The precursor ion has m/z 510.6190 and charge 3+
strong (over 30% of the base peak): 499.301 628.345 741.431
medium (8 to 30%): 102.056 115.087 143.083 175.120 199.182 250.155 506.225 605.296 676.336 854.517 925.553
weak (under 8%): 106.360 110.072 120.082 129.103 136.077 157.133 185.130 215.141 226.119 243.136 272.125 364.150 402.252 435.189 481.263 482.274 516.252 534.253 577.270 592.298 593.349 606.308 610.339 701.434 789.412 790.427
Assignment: AAEYAVALLEPQVR - almost certain
Modifications: none
Monoisotopic mass: 1528.8249 Da
Mass error: +6.7 ppm
Backbone bonds with an ion: 11 of 13
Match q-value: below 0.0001
From protein: Phosphotransferase system lactose/cellobiose-specific IIB subunit (DEACI_3468, A0A8S0Y0C6)
Protein positions: 45-58
Taxon: Acididesulfobacillus acetoxydans
Fragment annotation:
y1 175.120
y3 402.252
y4 499.301
y4++ 250.155
y5 628.345
y6 741.431
y7 854.517
y8 925.553
b2 143.083
b3 272.125
b4 435.189
b5 506.225
b6 605.296
b7 676.336
b8 789.412
y4-NH3 482.274
y5-H2O 610.339
a2 115.087
internal AL-CO 157.133
internal AL 185.130
internal LE-CO 215.141
internal PQ 226.119
internal LE 243.136
internal AEY 364.150
Imm-E 102.056
Imm-Y 136.077

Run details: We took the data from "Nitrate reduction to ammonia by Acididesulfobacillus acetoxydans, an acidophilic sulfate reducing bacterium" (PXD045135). Sample origin: Acididesulfobacillus acetoxydans. Recorded for this sample: strain: DSM 29876; material: cells; medium: anoxic basal medium with glycerol and yeast extract; time: mid-exponential phase; treatment: nitrate as electron acceptor (20 mM nitrate). Protein digestion was performed with trypsin. Measured on Orbitrap Exploris 480 (HCD).